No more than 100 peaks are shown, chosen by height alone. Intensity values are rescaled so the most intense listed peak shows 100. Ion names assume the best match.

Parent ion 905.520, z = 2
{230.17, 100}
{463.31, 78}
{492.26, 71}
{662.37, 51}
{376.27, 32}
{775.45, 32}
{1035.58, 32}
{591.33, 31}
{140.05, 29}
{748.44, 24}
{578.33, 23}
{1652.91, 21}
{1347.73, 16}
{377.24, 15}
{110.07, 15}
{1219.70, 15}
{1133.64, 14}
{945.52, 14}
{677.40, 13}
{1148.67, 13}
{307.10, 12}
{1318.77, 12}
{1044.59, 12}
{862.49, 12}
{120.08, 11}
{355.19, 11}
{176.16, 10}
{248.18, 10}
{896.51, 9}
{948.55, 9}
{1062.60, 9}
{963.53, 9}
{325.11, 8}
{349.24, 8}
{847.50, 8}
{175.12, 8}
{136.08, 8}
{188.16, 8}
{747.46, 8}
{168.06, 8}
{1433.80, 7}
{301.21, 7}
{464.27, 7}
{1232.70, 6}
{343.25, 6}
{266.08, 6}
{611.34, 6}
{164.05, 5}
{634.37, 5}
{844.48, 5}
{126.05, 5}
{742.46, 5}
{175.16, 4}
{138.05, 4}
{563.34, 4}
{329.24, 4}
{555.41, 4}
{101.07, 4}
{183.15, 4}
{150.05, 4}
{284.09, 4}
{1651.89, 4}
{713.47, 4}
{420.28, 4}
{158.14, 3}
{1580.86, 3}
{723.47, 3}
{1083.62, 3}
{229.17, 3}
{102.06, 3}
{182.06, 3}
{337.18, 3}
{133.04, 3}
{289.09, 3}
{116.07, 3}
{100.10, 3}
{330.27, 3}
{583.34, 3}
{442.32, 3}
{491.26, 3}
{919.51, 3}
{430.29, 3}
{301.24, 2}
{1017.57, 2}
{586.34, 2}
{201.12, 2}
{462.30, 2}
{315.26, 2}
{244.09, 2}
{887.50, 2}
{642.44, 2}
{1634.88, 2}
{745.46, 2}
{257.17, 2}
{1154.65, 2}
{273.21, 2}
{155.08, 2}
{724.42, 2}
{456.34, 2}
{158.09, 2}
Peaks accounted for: 376.27 is y1 +K(+229.16) | 463.31 is y2 +S | 578.33 is y3 +D | 677.40 is y4 +V | 748.44 is y5 +A | 847.50 is y6 +V | 948.55 is y7 +T | 1035.58 is y8 +S | 1148.67 is y9 +I | 1219.70 is y10 +A | 1318.77 is y11 +V | 1433.80 is y12 +D | 377.24 is b1 +(+229.16)-F | 492.26 is b2 +D | 591.33 is b3 +V | 662.37 is b4 +A | 775.45 is b5 +I | 862.49 is b6 +S | 963.53 is b7 +T | 1062.60 is b8 +V | 1133.64 is b9 +A | 1232.70 is b10 +V | 1347.73 is b11 +D | 1017.57 is y8-H2O | 844.48 is b6-H2O | 945.52 is b7-H2O | 1044.59 is b8-H2O | 349.24 is a1 | 464.27 is a2 | 563.34 is a3 | 634.37 is a4 | 747.46 is a5 | 896.51 is precursor-H2O 2+ | 201.12 is int. IS | 120.08 is imm. F | 230.17 is intact tag
Hits:
1) (+229.16)-FDVAISTVAVDSK(+229.16), probability 0.99
Cleavages seen: 12 of 12
Organism: Nematostella vectensis

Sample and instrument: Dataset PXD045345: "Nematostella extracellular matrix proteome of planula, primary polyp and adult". Species sampled: Nematostella vectensis. Proteolysis: trypsin. Instrument for these spectra: Q Exactive.